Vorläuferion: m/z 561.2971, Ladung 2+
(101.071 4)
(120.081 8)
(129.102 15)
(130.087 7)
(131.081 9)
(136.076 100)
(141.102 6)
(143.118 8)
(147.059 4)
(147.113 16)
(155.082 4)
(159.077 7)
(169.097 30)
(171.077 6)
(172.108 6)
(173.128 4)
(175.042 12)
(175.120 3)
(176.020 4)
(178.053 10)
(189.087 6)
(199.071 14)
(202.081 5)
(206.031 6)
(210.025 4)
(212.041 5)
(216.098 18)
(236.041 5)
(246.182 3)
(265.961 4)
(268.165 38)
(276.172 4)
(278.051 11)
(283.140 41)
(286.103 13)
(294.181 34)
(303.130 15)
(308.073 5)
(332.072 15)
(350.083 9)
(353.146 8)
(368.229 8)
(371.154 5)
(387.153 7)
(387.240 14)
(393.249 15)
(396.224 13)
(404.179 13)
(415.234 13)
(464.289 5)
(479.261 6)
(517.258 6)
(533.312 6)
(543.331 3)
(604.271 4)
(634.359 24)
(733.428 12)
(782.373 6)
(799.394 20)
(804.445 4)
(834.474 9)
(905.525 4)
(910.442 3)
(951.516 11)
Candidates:
#1 ESATVTC(+71.04)LVK, probability 40%
Precursor neutral mass: 1120.580 Da
Labelled peaks: 129.102 (y1-H2O), 130.087 (y1-NH3), 147.113 (y1), 189.087 (a2), 199.071 (b2-H2O), 246.182 (y2), 371.154 (b4-H2O), 533.312 (y4), 634.359 (y5), 733.428 (y6), 834.474 (y7)

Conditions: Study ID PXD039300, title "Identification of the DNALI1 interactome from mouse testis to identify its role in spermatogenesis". Sample source (organism): Mus musculus. Recorded for this sample: material: testis; genotype: Dnali1 knockout; treatment: anti-DNALI1 immunoprecipitation; extract: anti-DNALI1 immunoprecipitate; method: Orbitrap Fusion HCD DDA. Cleavage enzyme: trypsin. Fragment peaks have been charge-reduced to 1+ wherever their charge could be determined.